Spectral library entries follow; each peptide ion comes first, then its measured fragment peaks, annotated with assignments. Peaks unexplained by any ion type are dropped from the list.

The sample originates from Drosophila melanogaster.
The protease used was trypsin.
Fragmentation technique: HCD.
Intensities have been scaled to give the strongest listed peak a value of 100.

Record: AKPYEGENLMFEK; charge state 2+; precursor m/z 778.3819
120.082	11	immonium F
129.103	100	y1-H2O+
130.087	9	y1-NH3+
136.076	10	immonium Y
147.114	14	y1+
200.140	12	b2+
258.146	7	y2-H2O+
276.158	5	y2+
390.167	8	int PYE
423.226	10	y3+
678.816	10	y11++
679.315	10	y11++ 13C
781.392	5	y6+
967.462	14	y8+
1096.506	19	y9+
1259.564	13	y10+
1356.622	34	y11+
Assignment confidence: confident

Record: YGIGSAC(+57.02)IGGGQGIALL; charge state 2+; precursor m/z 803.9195
101.072	15	immonium Q
132.102	10	y1+
136.076	48	immonium Y
221.093	15	b2+
228.135	10	int GIG
242.151	30	int GIA
243.110	10	int GGQ
245.187	85	y2+
299.172	16	int QGI
300.131	25	int GGGQ
691.289	13	b7-H2O+
709.301	13	b7+
794.393	14	a8+
822.385	34	b8+
1121.511	17	b12+
1150.536	9	a13+
1160.521	36	b13-H2O+
1178.530	100	b13+
1291.617	13	b14+
1344.648	9	b15-H2O+
1362.649	17	b15+
Assignment confidence: confident

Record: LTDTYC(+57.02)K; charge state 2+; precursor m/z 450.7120
129.103	100	y1-H2O+
130.087	18	y1-NH3+
133.044	14	immonium C(cam)
136.076	37	immonium Y
147.113	30	y1+
187.145	55	a2+
215.140	18	b2+
289.135	8	y2-H2O+
307.145	55	y2+
413.204	10	b4-H2O+
470.208	25	y3+
571.258	36	y4+
668.276	9	y5-H2O+
686.285	74	y5+
769.321	10	y6-H2O+
787.333	60	y6+
Assignment confidence: confident